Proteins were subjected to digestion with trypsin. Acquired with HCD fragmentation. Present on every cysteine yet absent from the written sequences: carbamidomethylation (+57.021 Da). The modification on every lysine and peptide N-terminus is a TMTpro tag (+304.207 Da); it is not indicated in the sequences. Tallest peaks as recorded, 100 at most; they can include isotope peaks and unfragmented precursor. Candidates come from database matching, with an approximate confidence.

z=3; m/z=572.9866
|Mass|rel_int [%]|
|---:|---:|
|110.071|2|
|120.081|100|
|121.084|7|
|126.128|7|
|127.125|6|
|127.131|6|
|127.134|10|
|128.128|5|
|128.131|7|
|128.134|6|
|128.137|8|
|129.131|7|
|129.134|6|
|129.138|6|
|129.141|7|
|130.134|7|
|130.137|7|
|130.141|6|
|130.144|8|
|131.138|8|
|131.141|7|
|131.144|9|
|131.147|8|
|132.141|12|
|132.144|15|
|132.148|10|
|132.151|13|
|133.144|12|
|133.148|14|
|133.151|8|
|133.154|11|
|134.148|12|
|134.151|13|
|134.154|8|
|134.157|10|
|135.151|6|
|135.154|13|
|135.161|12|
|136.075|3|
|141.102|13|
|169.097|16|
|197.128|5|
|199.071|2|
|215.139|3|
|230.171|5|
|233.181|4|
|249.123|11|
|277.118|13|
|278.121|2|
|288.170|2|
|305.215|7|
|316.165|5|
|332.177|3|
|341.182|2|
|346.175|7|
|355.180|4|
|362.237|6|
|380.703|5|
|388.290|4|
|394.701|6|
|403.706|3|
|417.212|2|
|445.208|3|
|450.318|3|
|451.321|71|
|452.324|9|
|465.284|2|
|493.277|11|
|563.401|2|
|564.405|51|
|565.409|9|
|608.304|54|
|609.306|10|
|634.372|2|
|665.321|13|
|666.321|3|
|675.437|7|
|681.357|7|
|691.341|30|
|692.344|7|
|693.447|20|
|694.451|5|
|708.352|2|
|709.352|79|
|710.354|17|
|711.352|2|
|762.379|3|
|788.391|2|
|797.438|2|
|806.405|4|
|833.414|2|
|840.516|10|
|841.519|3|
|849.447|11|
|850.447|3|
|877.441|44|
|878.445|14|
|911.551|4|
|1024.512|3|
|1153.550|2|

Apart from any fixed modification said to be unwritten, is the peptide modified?
No, none to report.

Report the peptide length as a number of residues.
The peptide has 10 residues.

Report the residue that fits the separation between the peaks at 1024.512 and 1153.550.
A residue mass of 129.043, that of glutamate (E), matches the observed gap of 129.038.

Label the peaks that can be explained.
451.321 (y1), 564.405 (y2), 693.447 (y3), 840.516 (y4), 911.551 (y5), 362.237 (b1), 493.277 (b2), 608.304 (b3), 709.352 (b4), 806.405 (b5), 877.441 (b6), 1024.512 (b7), 1153.550 (b8), 675.437 (y3-H2O), 691.341 (b4-H2O), 788.391 (b5-H2O), 465.284 (a2), 681.357 (a4), 849.447 (a6), 141.102 (PA-CO internal), 169.097 (PA internal), 249.123 (FE-CO internal), 277.118 (FE internal), 316.165 (PAF internal), 417.212 (TPAF internal), 445.208 (PAFE internal), 120.081 (immonium F), 305.215 (tag ion), 126.128 (reporter), 127.125 (reporter), 127.131 (reporter), 127.134 (reporter), 128.128 (reporter), 128.131 (reporter), 128.134 (reporter), 128.137 (reporter), 129.131 (reporter), 129.134 (reporter), 129.138 (reporter), 129.141 (reporter), 130.134 (reporter), 130.137 (reporter), 130.141 (reporter), 130.144 (reporter), 131.138 (reporter), 131.141 (reporter), 131.144 (reporter), 131.147 (reporter), 132.141 (reporter), 132.144 (reporter), 132.148 (reporter), 132.151 (reporter), 133.144 (reporter), 133.148 (reporter), 133.151 (reporter), 133.154 (reporter), 134.148 (reporter), 134.151 (reporter), 134.154 (reporter), 134.157 (reporter), 135.151 (reporter), 135.154 (reporter), 135.161 (reporter), 121.084 (immonium F isotope), 278.121 (FE internal isotope), 452.324 (y1 isotope), 565.409 (y2 isotope), 609.306 (b3 isotope), 692.344 (b4-H2O isotope), 694.451 (y3 isotope), 710.354 (b4 isotope), 711.352 (b4 2nd isotope), 841.519 (y4 isotope), 850.447 (a6 isotope), 878.445 (b6 isotope)

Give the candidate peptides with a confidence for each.
GMDTPAFELK, probability 99%

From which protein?
Histidine--tRNA ligase, mitochondrial (HARS2, P49590), residues 92 to 101.

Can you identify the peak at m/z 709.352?
That's b4 at m/z 709.352, in other words the first 4 residues (GMDT), charge 1+.

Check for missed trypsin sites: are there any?
No missed sites.

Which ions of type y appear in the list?
y1, y2, y3, y4 and y5.